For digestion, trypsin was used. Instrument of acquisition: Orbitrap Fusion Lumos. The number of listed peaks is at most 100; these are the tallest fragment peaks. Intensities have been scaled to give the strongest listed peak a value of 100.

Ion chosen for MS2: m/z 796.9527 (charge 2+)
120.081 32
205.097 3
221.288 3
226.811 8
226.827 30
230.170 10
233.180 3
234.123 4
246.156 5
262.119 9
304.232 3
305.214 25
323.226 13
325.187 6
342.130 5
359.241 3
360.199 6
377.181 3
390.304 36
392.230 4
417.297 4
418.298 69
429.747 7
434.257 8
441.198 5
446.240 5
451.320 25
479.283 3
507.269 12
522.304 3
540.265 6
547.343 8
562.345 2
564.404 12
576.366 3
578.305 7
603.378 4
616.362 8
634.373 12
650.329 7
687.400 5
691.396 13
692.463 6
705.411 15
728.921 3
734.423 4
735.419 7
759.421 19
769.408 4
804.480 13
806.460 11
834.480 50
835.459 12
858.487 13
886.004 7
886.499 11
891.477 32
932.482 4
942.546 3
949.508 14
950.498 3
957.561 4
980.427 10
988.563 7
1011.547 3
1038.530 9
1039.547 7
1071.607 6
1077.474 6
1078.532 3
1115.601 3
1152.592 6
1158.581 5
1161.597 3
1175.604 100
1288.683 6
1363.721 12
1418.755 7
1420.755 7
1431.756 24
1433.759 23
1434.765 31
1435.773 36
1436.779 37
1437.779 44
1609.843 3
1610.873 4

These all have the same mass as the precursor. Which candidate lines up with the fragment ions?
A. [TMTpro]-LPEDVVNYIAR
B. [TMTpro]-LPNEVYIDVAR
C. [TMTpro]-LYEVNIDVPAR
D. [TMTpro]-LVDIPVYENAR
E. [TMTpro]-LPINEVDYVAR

A
Number of matched b and y ions: 12 for A, 5 for B, 3 for C, 4 for D and 4 for E.

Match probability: 99%
Assignments: y10 = 1175.604; b1 = 418.298; y7 = 834.480; a1 = 390.304; cleaved tag = 305.214; b4 = 759.421; y8 = 949.508; b5 = 858.487; y6 = 735.419; b7 = 1071.607; internal PEDVV = 540.265; internal PED = 342.130; internal PEDV = 441.198; y2 = 246.156; y10-NH3 = 1158.581; b6 = 957.561; y8-NH3 = 932.482; y4 = 522.304; internal VNY = 377.181; y3 = 359.241